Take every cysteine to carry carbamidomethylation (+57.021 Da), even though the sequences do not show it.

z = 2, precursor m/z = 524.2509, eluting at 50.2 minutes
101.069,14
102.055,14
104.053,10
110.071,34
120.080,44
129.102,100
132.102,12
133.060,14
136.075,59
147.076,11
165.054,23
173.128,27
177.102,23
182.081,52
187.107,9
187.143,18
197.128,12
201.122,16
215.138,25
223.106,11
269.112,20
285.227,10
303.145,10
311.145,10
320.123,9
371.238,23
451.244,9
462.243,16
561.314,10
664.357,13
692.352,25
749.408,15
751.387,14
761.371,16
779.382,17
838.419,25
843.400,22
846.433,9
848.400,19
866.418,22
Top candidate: GFTRVMSSY (99%)
Formula: C46H70N12O14S; Calculated mass: 1046.4855 Da; Precursor error: +1.7 ppm; Backbone bonds with an ion: 6 of 8; Measured neutral mass: 1046.487 Da; Residues the ladder does not order: G1-F2, T3-R4
What each peak is: {"imm. M": 104.05, "imm. F": 120.08, "imm. Y": 136.08, "a(2)": 177.10, "y(1)": 182.08, "y(2)": 269.11, "b(4)": 462.24, "b(5)": 561.31, "a(6)": 664.36, "b(6)": 692.35, "a(7)": 751.39, "b(7)-H2O": 761.37, "b(7)": 779.38, "a(8)": 838.42, "y(7)": 843.40, "b(8)-H2O": 848.40, "b(8)": 866.42}

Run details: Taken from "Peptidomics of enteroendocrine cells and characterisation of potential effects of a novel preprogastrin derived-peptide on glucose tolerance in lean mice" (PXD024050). Sample species: Mus musculus. Note that the peptides were measured with no protease digestion. The experiment used Q Exactive as its mass spectrometer.